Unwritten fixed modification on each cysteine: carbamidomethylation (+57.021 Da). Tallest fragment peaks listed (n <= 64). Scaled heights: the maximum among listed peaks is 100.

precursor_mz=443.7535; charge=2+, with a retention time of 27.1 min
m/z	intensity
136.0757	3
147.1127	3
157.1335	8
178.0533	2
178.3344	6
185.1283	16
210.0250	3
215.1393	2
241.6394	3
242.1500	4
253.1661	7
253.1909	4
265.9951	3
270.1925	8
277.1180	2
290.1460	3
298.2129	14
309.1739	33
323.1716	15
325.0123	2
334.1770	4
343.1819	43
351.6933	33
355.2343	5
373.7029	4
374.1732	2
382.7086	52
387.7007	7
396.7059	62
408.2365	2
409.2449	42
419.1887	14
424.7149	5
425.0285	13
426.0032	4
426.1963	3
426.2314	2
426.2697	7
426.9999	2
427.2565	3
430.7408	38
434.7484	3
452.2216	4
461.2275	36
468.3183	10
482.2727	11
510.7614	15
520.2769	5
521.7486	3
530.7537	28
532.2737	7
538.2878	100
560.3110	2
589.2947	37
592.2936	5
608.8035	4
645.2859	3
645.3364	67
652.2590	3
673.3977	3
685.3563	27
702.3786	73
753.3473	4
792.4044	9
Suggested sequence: AILGLEDR, 0.99
Mods: none
Chemical formula: C38H67N11O13
Calculated monoisotopic mass: 885.4920 Da
Backbone bonds with an ion: 6 of 7
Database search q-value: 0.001
Order not shown by the fragments: D7-R8
What each peak is: 157.1335: a2 | 185.1283: b2 | 290.1460: y2 | 298.2129: b3 | 343.1819: y6-NH3(2+) | 351.6933: y6(2+) | 355.2343: b4 | 408.2365: y7(2+) | 419.1887: y3 | 434.7484: parent-H2O(2+) | 468.3183: b5 | 532.2737: y4 | 589.2947: y5 | 685.3563: y6-NH3 | 702.3786: y6

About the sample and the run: The sample originates from Staphylococcus aureus. The sample: strain: USA300 JE2; material: cells; medium: tryptic soy agar with 100 mM MgCl2; time: 24 h growth; extract: streptavidin enrichment of probe-labelled proteins. Digestion enzyme: trypsin. Instrument = LTQ Orbitrap; fragmentation = CID.